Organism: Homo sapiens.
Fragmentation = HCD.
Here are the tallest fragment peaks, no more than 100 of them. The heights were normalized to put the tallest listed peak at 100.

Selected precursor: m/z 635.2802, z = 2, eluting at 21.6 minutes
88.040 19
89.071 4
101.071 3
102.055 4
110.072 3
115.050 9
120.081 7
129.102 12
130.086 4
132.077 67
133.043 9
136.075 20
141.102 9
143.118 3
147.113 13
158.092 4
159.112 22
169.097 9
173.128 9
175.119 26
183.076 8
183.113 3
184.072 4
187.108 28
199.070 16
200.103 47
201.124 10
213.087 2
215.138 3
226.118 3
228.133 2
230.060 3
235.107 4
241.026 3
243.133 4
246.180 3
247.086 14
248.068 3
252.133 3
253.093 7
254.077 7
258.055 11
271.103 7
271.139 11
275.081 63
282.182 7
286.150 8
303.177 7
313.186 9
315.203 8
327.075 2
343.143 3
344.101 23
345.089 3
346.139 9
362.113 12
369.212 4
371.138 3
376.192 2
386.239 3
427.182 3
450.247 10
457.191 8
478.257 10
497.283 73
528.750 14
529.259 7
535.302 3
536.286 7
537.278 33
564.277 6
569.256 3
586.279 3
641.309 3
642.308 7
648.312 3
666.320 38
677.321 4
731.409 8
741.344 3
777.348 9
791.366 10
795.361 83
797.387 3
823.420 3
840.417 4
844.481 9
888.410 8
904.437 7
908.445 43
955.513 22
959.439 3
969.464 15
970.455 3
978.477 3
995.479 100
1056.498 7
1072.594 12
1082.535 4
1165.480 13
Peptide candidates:
* NC[+57.0215]SIEESFQR - 0.99
PTMs: carbamidomethylation on C2
Calculated mass: 1268.5456 Da
Error: +0.2 ppm
Intensity explained: 45%
Bond coverage: 8 of 9
Taxon: Homo sapiens
Precursor neutral mass: 1268.546 Da
Labelled peaks:
* 101.071 = Q immonium
* 102.055 = E immonium
* 120.081 = F immonium
* 133.043 = C(cam) immonium
* 158.092 = y1-NH3+
* 173.128 = int. SI-CO
* 175.119 = y1+
* 183.113 = int. SI-H2O
* 201.124 = int. SI
* 215.138 = int. IE-CO
* 230.060 = int. C[+57.0215]S-H2O
* 235.107 = int. SF
* 243.133 = int. IE
* 247.086 = a2+
* 248.068 = int. C[+57.0215]S
* 258.055 = b2-NH3+
* 275.081 = b2+
* 286.150 = y2-NH3+
* 303.177 = y2+
* 344.101 = b3-H2O+
* 345.089 = b3-NH3+
* 362.113 = b3+
* 450.247 = y3+
* 457.191 = b4-H2O+
* 537.278 = y4+
* 569.256 = y9-H2O++
* 648.312 = y5-H2O+
* 666.320 = y5+
* 777.348 = y6-H2O+
* 795.361 = y6+
* 908.445 = y7+
* 995.479 = y8+